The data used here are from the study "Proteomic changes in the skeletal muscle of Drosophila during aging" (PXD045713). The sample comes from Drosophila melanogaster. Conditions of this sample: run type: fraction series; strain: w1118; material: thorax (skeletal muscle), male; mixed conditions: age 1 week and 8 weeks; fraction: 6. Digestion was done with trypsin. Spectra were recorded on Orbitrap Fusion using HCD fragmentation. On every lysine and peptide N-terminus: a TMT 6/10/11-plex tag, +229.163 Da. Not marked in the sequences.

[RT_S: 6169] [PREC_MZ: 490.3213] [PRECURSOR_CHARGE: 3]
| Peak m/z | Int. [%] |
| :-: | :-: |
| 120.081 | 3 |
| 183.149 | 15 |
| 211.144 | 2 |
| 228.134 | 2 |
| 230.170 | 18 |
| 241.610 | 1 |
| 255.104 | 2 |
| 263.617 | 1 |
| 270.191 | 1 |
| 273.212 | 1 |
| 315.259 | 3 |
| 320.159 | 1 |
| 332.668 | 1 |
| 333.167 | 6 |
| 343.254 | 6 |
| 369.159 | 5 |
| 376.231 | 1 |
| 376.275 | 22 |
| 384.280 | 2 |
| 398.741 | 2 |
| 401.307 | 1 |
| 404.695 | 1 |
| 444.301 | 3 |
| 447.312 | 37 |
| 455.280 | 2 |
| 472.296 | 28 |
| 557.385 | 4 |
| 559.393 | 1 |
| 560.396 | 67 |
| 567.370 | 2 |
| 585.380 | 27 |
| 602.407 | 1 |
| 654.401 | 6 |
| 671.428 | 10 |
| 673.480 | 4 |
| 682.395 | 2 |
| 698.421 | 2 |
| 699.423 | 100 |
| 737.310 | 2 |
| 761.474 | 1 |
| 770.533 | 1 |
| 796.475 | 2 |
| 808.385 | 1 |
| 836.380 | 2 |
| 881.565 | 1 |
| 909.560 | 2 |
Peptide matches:
* LELNPILAK | 99%
Mass error: -0.7 ppm
Matched intensity: 88%
Taxon: Drosophila melanogaster
Identified fragments:
  376.275 y1
  447.312 y2
  560.396 y3
  673.480 y4
  770.533 y5
  343.254 b1
  472.296 b2
  585.380 b3
  699.423 b4
  796.475 b5
  909.560 b6
  567.370 b3-H2O
  682.395 b4-NH3
  315.259 a1
  444.301 a2
  557.385 a3
  671.428 a4
  881.565 a6
  183.149 internal-PI-CO
  211.144 internal-PI
  228.134 internal-LN
  230.170 cleaved tag